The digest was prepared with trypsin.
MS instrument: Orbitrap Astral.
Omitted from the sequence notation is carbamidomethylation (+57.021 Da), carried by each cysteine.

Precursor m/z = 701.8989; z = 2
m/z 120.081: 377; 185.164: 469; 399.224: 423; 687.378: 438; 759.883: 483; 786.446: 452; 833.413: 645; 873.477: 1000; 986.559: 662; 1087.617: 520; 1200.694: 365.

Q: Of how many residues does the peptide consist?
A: Peptide length = 13 residues.

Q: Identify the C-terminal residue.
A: The residue is arginine (R).

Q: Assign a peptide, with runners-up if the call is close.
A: TTLTLSVIAEAQR
Certainty: almost certain, 99%

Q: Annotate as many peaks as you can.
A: b4-H2O+ 399.224; y6+ 687.378; y7+ 786.446; y8+ 873.477; y9+ 986.559; y10+ 1087.617; y11+ 1200.694

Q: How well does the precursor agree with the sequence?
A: theoretical_mz=701.8986; error=+0.4 ppm.